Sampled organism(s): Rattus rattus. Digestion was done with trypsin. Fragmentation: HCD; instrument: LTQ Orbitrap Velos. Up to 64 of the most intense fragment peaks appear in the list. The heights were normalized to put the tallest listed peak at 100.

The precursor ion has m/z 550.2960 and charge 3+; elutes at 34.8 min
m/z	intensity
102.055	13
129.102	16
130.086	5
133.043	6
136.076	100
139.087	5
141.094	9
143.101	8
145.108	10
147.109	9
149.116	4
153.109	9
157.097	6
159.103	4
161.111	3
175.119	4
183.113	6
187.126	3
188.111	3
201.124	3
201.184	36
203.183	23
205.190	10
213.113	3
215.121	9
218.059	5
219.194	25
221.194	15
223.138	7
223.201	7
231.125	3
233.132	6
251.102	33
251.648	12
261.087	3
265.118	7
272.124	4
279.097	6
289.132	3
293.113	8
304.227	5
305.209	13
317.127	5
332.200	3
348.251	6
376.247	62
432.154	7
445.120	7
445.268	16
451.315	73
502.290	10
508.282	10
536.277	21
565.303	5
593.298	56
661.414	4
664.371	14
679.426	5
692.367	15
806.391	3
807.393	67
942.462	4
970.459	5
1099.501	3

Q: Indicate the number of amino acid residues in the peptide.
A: 9 amino acid residues.

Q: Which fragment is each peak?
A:
| m/z | ion |
|---|---|
| 451.315 | y1 |
| 679.426 | y3 |
| 376.247 | b1 |
| 536.277 | b2 |
| 593.298 | b3 |
| 692.367 | b4 |
| 807.393 | b5 |
| 970.459 | b6 |
| 1099.501 | b7 |
| 661.414 | y3-H2O |
| 348.251 | a1 |
| 508.282 | a2 |
| 565.303 | a3 |
| 664.371 | a4 |
| 942.462 | a6 |
| 129.102 | internal GV-CO |
| 157.097 | internal GV |
| 218.059 | internal C[Carbamidomethyl]G |
| 251.102 | internal DY-CO |
| 265.118 | internal YE-CO |
| 272.124 | internal GVD |
| 279.097 | internal DY |
| 293.113 | internal YE |
| 317.127 | internal C[Carbamidomethyl]GV |
| 432.154 | internal C[Carbamidomethyl]GVD |
| 102.055 | Imm-E |
| 133.043 | Imm-C(cam) |
| 136.076 | Imm-Y |
| 305.209 | intact tag |

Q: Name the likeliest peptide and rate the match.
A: [iTRAQ8plex]-AC[Carbamidomethyl]GVDYEVK[iTRAQ8plex]
Estimated confidence: 99%

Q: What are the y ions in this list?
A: y1 and y3.

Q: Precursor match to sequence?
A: The error is -5.4 ppm, given a calculated m/z of 550.2990.

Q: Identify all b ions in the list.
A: b1, b2, b3, b4, b5, b6 and b7.